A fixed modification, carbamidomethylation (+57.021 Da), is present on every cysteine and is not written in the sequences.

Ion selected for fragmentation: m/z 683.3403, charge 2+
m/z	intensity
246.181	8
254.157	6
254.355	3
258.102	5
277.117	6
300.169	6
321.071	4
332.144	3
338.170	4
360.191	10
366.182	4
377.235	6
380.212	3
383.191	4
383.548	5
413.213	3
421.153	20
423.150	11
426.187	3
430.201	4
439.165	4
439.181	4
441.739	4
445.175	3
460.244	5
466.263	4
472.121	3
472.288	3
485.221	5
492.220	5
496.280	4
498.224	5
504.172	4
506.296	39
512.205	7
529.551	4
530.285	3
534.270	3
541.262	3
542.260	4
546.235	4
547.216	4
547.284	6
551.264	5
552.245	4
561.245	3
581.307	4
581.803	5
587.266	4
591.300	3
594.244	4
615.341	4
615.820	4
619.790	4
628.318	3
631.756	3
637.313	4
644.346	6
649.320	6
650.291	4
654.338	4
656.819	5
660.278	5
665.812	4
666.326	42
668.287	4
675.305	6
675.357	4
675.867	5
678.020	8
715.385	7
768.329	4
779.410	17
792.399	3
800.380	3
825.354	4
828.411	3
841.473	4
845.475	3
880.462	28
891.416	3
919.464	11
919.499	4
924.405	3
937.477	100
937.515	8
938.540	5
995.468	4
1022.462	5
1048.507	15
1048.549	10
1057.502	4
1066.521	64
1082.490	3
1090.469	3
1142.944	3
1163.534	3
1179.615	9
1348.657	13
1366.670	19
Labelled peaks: y2 = 246.181, int(PYV) = 360.191, int(CPY) = 421.153, y8-H2O++ = 460.244, y4 = 506.296, y10-H2O++ = 581.307, y10-H2O++ isotope = 581.803, b6 = 587.266, y5 = 666.326, y6 = 779.410, y7 = 880.462, y8-H2O = 919.464, y8 = 937.477, y9-H2O = 1048.507, y9 = 1066.521, y10 = 1179.615
Interpretation: GEIEGTICPYVK
Confidence: 99%
PTMs: only the fixed ones; Elemental formula: C60H96N14O20S; Calculated monoisotopic mass: 1364.6646 Da; Precursor mass error: +1.1 ppm; Explained intensity: 49%; Backbone bonds with an ion: 8 of 11; Source protein: Bactericidal permeability-increasing protein (bpifcl, A0A8D0CRW1); Observed mass: 1364.666 Da; Residues the ladder does not order: G1-E2, P9-Y10, V11-K12

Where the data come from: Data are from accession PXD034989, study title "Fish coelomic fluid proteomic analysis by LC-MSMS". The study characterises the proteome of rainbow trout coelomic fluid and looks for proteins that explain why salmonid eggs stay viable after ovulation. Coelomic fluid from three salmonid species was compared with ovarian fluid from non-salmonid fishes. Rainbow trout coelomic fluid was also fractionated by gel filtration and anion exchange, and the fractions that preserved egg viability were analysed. The proteins had been digested by trypsin. The spectra were recorded on timsTOF Pro.